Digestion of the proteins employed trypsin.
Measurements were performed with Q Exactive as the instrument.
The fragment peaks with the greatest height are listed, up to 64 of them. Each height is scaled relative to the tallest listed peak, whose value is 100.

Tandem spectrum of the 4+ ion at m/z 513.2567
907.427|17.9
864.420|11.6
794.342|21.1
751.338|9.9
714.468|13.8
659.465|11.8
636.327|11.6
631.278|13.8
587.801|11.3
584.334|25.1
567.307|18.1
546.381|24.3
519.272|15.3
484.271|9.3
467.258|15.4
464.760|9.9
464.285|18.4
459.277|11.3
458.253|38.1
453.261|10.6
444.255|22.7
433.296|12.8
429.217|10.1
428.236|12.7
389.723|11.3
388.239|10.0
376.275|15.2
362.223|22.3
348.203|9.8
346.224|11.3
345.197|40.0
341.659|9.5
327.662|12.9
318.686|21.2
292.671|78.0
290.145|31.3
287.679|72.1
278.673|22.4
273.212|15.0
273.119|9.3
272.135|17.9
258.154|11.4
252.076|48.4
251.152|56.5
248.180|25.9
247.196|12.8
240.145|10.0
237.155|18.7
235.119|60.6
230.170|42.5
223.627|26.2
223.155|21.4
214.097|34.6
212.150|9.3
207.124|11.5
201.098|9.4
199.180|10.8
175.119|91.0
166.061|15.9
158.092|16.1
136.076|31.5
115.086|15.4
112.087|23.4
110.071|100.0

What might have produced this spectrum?
[TMT6plex]-DRT[Phospho]PPHLLYSDRDR
Probability correct: 0.99
Competing matches: n/a

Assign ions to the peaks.
175.119 = y1 +R | 290.145 = y2 +D | 223.627 = y3 2+ +R | 519.272 = y8 2+ | 587.801 = y9 2+ +H | 636.327 = y10 2+ +P | 345.197 = b1 +[TMT6plex]-D | 251.152 = b2 2+ +R | 341.659 = b3 2+ +T[Phospho] | 158.092 = y1-NH3 | 272.135 = y2-H2O | 273.119 = y2-NH3 | 428.236 = y3-H2O | 429.217 = y3-NH3 | 631.278 = y5-NH3 | 794.342 = y6-NH3 | 907.427 = y7-NH3 | 484.271 = b2-NH3 | 584.334 = b3-H3PO4 | 292.671 = b3-H3PO4 2+ | 389.723 = b5-H3PO4 2+ | 458.253 = b6-H3PO4 2+ | 207.124 = int. PH-CO | 235.119 = int. PH | 348.203 = int. PHL | 110.071 = imm. H | 112.087 = imm. R-NH3 | 136.076 = imm. Y | 230.170 = cleaved tag